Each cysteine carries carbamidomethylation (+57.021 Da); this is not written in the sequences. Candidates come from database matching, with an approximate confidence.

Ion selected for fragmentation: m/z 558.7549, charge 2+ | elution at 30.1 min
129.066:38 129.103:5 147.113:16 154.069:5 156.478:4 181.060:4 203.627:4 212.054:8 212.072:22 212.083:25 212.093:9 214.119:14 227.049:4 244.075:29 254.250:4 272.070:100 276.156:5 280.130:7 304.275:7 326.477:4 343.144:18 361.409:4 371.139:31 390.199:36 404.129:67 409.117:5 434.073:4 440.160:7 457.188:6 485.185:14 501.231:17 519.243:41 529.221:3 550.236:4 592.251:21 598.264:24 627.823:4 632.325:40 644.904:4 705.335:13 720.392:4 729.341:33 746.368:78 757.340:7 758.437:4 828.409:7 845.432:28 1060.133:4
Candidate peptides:
* [-17.0265]-QCVNLENEK: 99%
Modifications: cyclisation to pyroglutamate on the N-terminus
Monoisotopic mass: 1115.4917 Da
Precursor error: +3.2 ppm
Matched intensity: 65%
Cleavages seen: 7 of 8
Organism: Homo sapiens
Order not shown by the fragments: Q1-C2
Annotated peaks: {"y1-H2O": 129.103, "y1": 147.113, "int. VN": 214.119, "a2": 244.075, "b2": 272.070, "y2": 276.156, "a3": 343.144, "b3": 371.139, "y3": 390.199, "a4": 457.188, "b4": 485.185, "y4-H2O": 501.231, "y4": 519.243, "precursor-NH3^2": 550.236, "b5": 598.264, "y5": 632.325, "y6-NH3": 729.341, "y6": 746.368, "y7-NH3": 828.409, "y7": 845.432}

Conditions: Sample source (organism): Homo sapiens. Digestion protease: trypsin. Peptides were fragmented with HCD.